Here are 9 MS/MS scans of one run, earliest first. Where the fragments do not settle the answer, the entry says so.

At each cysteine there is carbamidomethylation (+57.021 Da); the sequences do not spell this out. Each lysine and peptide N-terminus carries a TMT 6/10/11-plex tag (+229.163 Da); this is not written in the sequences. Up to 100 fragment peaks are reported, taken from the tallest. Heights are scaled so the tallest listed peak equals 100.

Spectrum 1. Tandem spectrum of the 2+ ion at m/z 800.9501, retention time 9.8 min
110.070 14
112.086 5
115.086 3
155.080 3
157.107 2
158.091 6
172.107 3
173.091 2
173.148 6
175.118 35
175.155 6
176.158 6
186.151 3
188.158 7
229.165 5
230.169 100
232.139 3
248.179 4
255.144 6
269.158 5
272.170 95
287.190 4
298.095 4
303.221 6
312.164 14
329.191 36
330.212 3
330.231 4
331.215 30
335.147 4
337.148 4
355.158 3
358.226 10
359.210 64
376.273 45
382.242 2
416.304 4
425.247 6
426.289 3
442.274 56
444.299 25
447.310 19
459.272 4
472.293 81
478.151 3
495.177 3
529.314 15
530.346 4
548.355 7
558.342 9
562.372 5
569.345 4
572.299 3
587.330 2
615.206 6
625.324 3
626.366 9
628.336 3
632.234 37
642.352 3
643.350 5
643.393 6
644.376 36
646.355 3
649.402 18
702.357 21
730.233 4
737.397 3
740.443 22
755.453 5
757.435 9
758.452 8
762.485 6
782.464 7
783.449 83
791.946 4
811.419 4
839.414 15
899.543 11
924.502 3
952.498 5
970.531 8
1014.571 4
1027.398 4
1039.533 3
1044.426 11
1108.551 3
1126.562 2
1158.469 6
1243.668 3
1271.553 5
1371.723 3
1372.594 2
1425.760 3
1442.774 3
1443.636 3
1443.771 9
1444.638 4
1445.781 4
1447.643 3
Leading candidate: QTQDHISSVK (fairly high, 90%)
Calculated mass: 1599.8986 Da
Bond coverage: 9 of 9
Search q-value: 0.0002
Peak identities: 110.07 -> imm. H, 230.17 -> tag ion, 330.23 -> a1, 358.23 -> b1, 376.27 -> y1, 459.27 -> b2, 562.37 -> y3, 587.33 -> b3, 649.40 -> y4, 702.36 -> b4, 762.49 -> y5, 791.95 -> p-18(2+), 811.42 -> a5, 839.41 -> b5, 899.54 -> y6, 924.50 -> a6, 952.50 -> b6, 1014.57 -> y7, 1039.53 -> b7, 1108.55 -> b8-18, 1126.56 -> b8, 1243.67 -> y9

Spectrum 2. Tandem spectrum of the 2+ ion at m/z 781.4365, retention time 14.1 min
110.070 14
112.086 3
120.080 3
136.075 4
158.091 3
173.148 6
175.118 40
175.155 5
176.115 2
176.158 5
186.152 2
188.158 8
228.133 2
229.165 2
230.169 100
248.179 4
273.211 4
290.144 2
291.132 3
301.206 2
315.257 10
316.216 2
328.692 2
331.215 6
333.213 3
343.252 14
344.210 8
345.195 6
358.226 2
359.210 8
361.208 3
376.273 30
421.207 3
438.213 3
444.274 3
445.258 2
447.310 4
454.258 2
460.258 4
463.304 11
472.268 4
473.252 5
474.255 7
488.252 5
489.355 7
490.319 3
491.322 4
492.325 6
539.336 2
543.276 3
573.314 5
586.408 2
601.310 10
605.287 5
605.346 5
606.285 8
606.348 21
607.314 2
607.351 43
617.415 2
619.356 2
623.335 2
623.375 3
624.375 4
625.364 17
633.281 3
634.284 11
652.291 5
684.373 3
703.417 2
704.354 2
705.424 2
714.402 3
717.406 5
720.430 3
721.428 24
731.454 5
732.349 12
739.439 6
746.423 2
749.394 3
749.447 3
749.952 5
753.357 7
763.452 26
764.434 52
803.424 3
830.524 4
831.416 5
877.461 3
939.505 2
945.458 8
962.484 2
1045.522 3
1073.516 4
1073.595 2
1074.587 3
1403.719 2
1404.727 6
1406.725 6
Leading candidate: NQEMVNQIK (fairly high, 90%)
Calculated mass: 1560.8700 Da
Bond coverage: 8 of 8
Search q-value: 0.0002
Peak identities: 230.17 -> tag ion, 316.22 -> a1, 344.21 -> b1, 376.27 -> y1, 444.27 -> a2, 454.26 -> b2-18, 472.27 -> b2, 489.36 -> y2, 573.31 -> a3, 601.31 -> b3, 617.42 -> y3, 704.35 -> a4, 731.45 -> y4, 732.35 -> b4, 803.42 -> a5, 830.52 -> y5, 831.42 -> b5, 945.46 -> b6, 1045.52 -> a7, 1073.52 -> b7

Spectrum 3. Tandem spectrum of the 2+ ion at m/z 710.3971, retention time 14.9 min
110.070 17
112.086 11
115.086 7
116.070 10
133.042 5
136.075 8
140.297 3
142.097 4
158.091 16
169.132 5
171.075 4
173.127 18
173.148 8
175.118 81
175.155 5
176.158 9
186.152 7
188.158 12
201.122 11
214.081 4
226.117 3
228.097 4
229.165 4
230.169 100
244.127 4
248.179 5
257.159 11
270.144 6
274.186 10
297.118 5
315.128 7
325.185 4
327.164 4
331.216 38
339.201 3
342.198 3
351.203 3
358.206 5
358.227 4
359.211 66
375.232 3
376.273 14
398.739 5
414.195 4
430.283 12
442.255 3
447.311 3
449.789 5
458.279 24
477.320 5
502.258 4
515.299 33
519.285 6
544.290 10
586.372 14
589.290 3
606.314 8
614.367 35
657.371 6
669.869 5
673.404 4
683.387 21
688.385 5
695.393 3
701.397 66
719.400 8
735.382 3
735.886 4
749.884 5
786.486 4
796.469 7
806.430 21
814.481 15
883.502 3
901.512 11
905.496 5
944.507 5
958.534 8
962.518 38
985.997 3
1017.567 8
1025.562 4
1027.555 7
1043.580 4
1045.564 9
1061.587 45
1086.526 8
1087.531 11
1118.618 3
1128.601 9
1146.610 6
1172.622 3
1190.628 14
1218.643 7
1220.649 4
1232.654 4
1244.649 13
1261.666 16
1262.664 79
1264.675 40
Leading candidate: EVGVSISGSTVR (high, 99%)
Calculated mass: 1418.7932 Da
Bond coverage: 11 of 11
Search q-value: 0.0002
Peak identities: 112.09 -> imm. R-17, 158.09 -> y1-17, 173.13 -> int SI-28, 175.12 -> y1, 201.12 -> int SI, 226.12 -> int GVS-18, 230.17 -> tag ion, 244.13 -> int GVS, 257.16 -> y2-17, 274.19 -> y2, 331.22 -> a1, 358.21 -> y3-17, 359.21 -> b1, 375.23 -> y3, 430.28 -> a2, 458.28 -> b2, 502.26 -> y5-17, 515.30 -> b3, 519.29 -> y5, 586.37 -> a4, 589.29 -> y6-17, 606.31 -> y6, 614.37 -> b4, 673.40 -> a5, 683.39 -> b5-18, 701.40 -> b5, 719.40 -> y7, 786.49 -> a6, 796.47 -> b6-18, 806.43 -> y8, 814.48 -> b6, 883.50 -> b7-18, 901.51 -> b7, 905.50 -> y9, 944.51 -> y10-18, 958.53 -> b8, 962.52 -> y10, 1017.57 -> a9, 1027.56 -> b9-18, 1043.58 -> y11-18, 1045.56 -> b9, 1061.59 -> y11, 1118.62 -> a10, 1128.60 -> b10-18, 1146.61 -> b10

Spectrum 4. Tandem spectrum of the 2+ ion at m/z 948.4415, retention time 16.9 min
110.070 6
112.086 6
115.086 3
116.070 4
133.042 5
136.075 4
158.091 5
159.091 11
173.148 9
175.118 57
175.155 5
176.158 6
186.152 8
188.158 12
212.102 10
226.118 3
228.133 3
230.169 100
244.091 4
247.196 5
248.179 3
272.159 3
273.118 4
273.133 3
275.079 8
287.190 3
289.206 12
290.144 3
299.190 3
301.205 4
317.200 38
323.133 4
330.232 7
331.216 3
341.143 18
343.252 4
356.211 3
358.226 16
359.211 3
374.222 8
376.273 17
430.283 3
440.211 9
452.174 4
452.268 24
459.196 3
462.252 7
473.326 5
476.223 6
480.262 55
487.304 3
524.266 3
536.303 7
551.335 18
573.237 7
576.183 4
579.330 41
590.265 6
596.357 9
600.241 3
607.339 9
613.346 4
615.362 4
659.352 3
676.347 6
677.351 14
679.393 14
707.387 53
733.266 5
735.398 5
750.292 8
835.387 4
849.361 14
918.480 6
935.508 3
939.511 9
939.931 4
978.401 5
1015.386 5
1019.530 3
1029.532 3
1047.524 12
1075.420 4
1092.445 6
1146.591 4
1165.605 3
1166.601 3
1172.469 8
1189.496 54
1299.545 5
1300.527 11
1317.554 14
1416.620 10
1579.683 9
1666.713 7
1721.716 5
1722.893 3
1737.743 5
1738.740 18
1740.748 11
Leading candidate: SYVQPNEVCNWDR (high, 99%)
Calculated mass: 1894.8835 Da
Bond coverage: 12 of 12
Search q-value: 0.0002
Peak identities: 112.09 -> imm. R-17, 133.04 -> imm. C(cam), 136.08 -> imm. Y, 158.09 -> y1-17, 159.09 -> imm. W, 175.12 -> y1, 212.10 -> int PN, 226.12 -> int QP, 228.13 -> int VQ, 230.17 -> tag ion, 244.09 -> int NE, 273.12 -> y2-17, 275.08 -> int CN, 289.21 -> a1, 290.14 -> y2, 317.20 -> b1, 323.13 -> int PNE-18, 341.14 -> int PNE, 440.21 -> int PNEV, 452.27 -> a2, 459.20 -> y3-17, 462.25 -> b2-18, 476.22 -> y3, 480.26 -> b2, 551.34 -> a3, 573.24 -> y4-17, 576.18 -> int CNWD, 579.33 -> b3, 590.27 -> y4, 600.24 -> int PNEVC, 679.39 -> a4, 707.39 -> b4, 733.27 -> y5-17, 750.29 -> y5, 849.36 -> y6, 918.48 -> b6, 939.93 -> p-17(2+), 978.40 -> y7, 1019.53 -> a7, 1047.52 -> b7, 1075.42 -> y8-17, 1092.45 -> y8, 1146.59 -> b8, 1172.47 -> y9-17, 1189.50 -> y9, 1299.55 -> y10-18, 1300.53 -> y10-17, 1317.55 -> y10, 1416.62 -> y11, 1579.68 -> y12

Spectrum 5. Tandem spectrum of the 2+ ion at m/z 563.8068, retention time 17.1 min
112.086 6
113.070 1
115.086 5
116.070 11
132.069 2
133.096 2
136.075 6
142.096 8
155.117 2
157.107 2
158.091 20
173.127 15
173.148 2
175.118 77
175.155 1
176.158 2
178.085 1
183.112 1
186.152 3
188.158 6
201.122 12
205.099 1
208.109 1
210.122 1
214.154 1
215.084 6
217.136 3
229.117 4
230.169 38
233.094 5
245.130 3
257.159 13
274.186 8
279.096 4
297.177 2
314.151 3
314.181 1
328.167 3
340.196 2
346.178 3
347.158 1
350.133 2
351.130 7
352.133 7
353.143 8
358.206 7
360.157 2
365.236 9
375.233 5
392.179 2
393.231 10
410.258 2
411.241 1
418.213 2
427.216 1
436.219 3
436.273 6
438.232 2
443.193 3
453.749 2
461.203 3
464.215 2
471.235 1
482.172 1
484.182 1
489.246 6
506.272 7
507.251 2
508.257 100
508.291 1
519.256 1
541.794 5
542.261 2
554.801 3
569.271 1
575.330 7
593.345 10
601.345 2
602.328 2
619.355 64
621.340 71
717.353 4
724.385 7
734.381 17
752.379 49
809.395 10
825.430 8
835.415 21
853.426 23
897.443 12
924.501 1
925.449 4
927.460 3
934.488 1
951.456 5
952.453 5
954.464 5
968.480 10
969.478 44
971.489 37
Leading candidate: YDIMTVR (high, 99%)
Calculated mass: 1125.6055 Da
Bond coverage: 6 of 6
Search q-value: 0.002
Peak identities: 112.09 -> imm. R-17, 136.08 -> imm. Y, 157.11 -> y1-18, 158.09 -> y1-17, 173.13 -> int TV-28, 175.12 -> y1, 183.11 -> int TV-18, 201.12 -> int TV, 205.10 -> int MT-28, 215.08 -> int MT-18, 217.14 -> int IM-28, 229.12 -> int DI, 230.17 -> tag ion, 233.09 -> int MT, 245.13 -> int IM, 257.16 -> y2-17, 274.19 -> y2, 328.17 -> int IMT-18, 346.18 -> int IMT, 358.21 -> y3-17, 360.16 -> int DIM, 365.24 -> a1, 375.23 -> y3, 393.23 -> b1, 461.20 -> int DIMT, 489.25 -> y4-17, 506.27 -> y4, 508.26 -> b2, 554.80 -> p-18(2+), 593.35 -> a3, 601.35 -> y5-18, 602.33 -> y5-17, 619.36 -> y5, 621.34 -> b3, 717.35 -> y6-17, 724.39 -> a4, 734.38 -> y6, 752.38 -> b4, 825.43 -> a5, 835.42 -> b5-18, 853.43 -> b5, 934.49 -> b6-18

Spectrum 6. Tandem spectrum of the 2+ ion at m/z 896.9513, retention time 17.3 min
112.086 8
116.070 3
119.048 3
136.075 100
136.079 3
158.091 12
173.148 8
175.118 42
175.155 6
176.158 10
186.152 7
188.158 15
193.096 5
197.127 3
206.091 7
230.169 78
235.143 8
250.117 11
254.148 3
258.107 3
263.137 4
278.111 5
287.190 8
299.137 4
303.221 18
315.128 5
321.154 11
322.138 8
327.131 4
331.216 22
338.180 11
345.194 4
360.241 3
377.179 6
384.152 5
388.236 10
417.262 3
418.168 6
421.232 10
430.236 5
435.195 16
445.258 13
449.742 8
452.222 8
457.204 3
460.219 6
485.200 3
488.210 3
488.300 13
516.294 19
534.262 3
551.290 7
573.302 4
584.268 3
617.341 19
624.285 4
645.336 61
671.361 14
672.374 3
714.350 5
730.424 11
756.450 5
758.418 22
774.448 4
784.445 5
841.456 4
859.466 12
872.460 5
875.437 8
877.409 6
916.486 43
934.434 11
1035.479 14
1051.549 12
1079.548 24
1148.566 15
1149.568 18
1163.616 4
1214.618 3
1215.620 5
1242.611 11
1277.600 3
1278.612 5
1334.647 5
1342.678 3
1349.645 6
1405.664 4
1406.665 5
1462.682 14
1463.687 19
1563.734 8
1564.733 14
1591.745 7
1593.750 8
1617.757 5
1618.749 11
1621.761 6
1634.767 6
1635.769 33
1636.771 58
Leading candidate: TGGAEITGYYVNYR (high, 99%)
Calculated mass: 1791.8995 Da
Bond coverage: 13 of 13
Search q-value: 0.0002
Peak identities: 112.09 -> imm. R-17, 136.08 -> imm. Y, 158.09 -> y1-17, 175.12 -> y1, 230.17 -> tag ion, 235.14 -> int YV-28, 250.12 -> int NY-28, 258.11 -> int GAE, 263.14 -> int YV, 278.11 -> int NY, 299.14 -> int YY-28, 303.22 -> a1, 315.13 -> int GGAE, 321.15 -> y2-17, 322.14 -> int TGY, 327.13 -> int YY, 331.22 -> b1, 338.18 -> y2, 360.24 -> a2, 377.18 -> int YVN, 384.15 -> int GYY, 388.24 -> b2, 417.26 -> a3, 435.20 -> y3-17, 445.26 -> b3, 452.22 -> y3, 485.20 -> int TGYY, 488.30 -> a4, 516.29 -> b4, 534.26 -> y4-17, 551.29 -> y4, 617.34 -> a5, 645.34 -> b5, 714.35 -> y5, 730.42 -> a6, 758.42 -> b6, 841.46 -> b7-18, 859.47 -> b7, 877.41 -> y6, 916.49 -> b8, 934.43 -> y7, 1035.48 -> y8, 1051.55 -> a9, 1079.55 -> b9, 1148.57 -> y9, 1149.57 -> y9 isotope, 1214.62 -> a10, 1242.61 -> b10, 1277.60 -> y10, 1405.66 -> y12, 1406.67 -> y12 isotope, 1462.68 -> y13, 1463.69 -> y13 isotope

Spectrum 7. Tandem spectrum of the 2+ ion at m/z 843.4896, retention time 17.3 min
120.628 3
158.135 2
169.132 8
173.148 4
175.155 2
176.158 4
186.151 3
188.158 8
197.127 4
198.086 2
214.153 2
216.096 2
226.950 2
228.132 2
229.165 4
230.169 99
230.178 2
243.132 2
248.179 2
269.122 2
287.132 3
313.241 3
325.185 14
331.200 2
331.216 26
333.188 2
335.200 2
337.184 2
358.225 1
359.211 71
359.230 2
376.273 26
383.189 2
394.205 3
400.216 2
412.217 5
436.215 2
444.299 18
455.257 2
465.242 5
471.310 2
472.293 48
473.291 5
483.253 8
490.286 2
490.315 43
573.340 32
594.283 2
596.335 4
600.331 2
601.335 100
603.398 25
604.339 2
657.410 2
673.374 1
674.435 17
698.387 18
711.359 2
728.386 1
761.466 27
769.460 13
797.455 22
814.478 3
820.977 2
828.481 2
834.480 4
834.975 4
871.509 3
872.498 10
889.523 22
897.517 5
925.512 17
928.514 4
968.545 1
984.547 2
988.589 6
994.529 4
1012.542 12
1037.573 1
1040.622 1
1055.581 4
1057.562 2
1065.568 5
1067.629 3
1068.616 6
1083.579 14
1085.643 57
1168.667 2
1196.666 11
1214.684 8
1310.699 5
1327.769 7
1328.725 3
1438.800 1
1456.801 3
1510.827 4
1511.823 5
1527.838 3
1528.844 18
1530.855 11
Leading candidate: ELEPVQSAINK (high, 99%)
Calculated mass: 1684.9765 Da
Bond coverage: 10 of 10
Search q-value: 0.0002
Peak identities: 169.13 -> int PV-28, 197.13 -> int PV, 198.09 -> int QS-18, 216.10 -> int QS, 228.13 -> int VQ, 230.17 -> tag ion, 243.13 -> int LE, 269.12 -> int QSA-18, 287.13 -> int QSA, 325.19 -> int PVQ, 331.22 -> a1, 359.21 -> b1, 376.27 -> y1, 400.22 -> int QSAI, 412.22 -> int PVQS, 444.30 -> a2, 472.29 -> b2, 473.29 -> y2-17, 483.25 -> int PVQSA, 490.32 -> y2, 573.34 -> a3, 596.34 -> int PVQSAI, 601.34 -> b3, 603.40 -> y3, 657.41 -> y4-17, 674.44 -> y4, 698.39 -> b4, 761.47 -> y5, 769.46 -> a5, 797.46 -> b5, 834.48 -> p-18(2+), 834.98 -> p-17(2+), 871.51 -> y6-18, 872.50 -> y6-17, 889.52 -> y6, 897.52 -> a6, 925.51 -> b6, 984.55 -> a7, 988.59 -> y7, 994.53 -> b7-18, 1012.54 -> b7, 1055.58 -> a8, 1065.57 -> b8-18, 1067.63 -> y8-18, 1068.62 -> y8-17, 1083.58 -> b8, 1085.64 -> y8, 1168.67 -> a9, 1196.67 -> b9, 1214.68 -> y9, 1310.70 -> b10, 1327.77 -> y10

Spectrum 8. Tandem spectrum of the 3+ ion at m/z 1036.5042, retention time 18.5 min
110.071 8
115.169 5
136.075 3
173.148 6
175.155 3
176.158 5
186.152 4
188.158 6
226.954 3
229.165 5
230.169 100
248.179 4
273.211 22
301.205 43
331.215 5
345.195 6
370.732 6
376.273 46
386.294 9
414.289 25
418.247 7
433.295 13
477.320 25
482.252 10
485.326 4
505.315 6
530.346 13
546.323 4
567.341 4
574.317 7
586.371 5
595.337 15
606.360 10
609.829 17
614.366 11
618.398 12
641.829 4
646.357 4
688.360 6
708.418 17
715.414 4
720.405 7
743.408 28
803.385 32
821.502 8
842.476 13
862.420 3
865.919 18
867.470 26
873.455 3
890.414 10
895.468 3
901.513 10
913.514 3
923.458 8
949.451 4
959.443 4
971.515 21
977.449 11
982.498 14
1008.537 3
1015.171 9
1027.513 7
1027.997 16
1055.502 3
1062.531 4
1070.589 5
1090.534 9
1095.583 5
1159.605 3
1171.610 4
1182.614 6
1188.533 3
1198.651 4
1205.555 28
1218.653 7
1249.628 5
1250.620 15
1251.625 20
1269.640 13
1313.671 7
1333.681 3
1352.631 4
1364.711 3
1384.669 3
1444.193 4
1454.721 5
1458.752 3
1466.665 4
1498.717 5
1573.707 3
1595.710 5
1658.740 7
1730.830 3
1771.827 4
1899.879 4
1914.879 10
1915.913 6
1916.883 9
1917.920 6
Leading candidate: ALAEEVEVQDGPNEDGNMFM[+15.9949]RPGK (medium, 65%); or ALAEEVEVQDGPNEDGNM[+15.9949]FMRPGK (very low, 35%)
Peak identities, taking the likeliest candidate: 230.17 -> tag ion, 273.21 -> a1, 301.21 -> b1, 376.27 -> y1, 386.29 -> a2, 414.29 -> b2, 433.30 -> y2, 485.33 -> b3, 530.35 -> y3, 586.37 -> a4, 609.83 -> y9-64(2+), 614.37 -> b4, 641.83 -> y9(2+), 715.41 -> a5, 743.41 -> b5, 842.48 -> b6, 971.52 -> b7, 1015.17 -> p-64(3+), 1070.59 -> b8, 1198.65 -> b9, 1218.65 -> y9-64, 1313.67 -> b10, 1333.68 -> y10-64, 1730.83 -> y14-64

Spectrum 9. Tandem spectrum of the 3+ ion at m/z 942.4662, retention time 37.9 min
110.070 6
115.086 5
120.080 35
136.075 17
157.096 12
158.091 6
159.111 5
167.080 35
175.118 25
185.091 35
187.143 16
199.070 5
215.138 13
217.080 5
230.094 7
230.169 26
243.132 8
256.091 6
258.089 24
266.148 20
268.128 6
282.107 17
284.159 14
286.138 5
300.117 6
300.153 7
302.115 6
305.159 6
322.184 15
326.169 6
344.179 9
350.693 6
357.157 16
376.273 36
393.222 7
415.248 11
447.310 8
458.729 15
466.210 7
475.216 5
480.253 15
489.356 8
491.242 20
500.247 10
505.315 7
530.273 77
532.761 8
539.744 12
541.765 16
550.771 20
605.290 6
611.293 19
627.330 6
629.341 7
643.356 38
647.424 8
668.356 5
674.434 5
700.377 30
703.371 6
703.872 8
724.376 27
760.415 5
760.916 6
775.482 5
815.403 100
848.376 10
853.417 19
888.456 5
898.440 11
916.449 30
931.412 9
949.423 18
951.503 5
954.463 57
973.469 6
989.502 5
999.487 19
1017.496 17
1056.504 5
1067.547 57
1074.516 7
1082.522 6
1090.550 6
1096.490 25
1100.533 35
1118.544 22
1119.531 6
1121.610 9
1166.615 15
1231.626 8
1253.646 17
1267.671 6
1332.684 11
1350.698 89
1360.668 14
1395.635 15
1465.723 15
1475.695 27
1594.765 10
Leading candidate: GQDLGDTTTLEDPSVITEIMSAFR (high, 99%)
Calculated mass: 2824.4003 Da
Bond coverage: 22 of 23
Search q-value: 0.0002
Peak identities: 120.08 -> imm. F, 157.10 -> int PS-28, 158.09 -> y1-17, 167.08 -> int PS-18, 175.12 -> y1, 185.09 -> int PS, 187.14 -> int TL-28, 199.07 -> int DT-18, 215.14 -> int TL, 217.08 -> int DT, 230.17 -> tag ion, 243.13 -> int LE, 266.15 -> int PSV-18, 282.11 -> int DPS-18, 284.16 -> int PSV, 286.14 -> int DLG, 300.12 -> int DPS, 305.16 -> y2-17, 322.18 -> y2, 326.17 -> int TLE-18, 344.18 -> int TLE, 393.22 -> y3, 415.25 -> b2, 475.22 -> int TEIM, 480.25 -> y4, 530.27 -> b3, 611.29 -> y5, 627.33 -> y11(2+), 643.36 -> b4, 700.38 -> b5, 724.38 -> y6, 815.40 -> b6, 853.42 -> y7, 888.46 -> a7, 898.44 -> b7-18, 916.45 -> b7, 954.46 -> y8, 989.50 -> a8, 999.49 -> b8-18, 1017.50 -> b8, 1067.55 -> y9, 1090.55 -> a9, 1100.53 -> b9-18, 1118.54 -> b9, 1166.62 -> y10, 1231.63 -> b10, 1253.65 -> y11, 1332.68 -> y12-18, 1350.70 -> y12, 1360.67 -> b11, 1465.72 -> y13, 1475.70 -> b12, 1594.77 -> y14

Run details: They suggest casein labelled with tandem mass tags (TMT) and measured in four runs, possibly as a method or standard test. The protease here was trypsin. Fragmentation = HCD.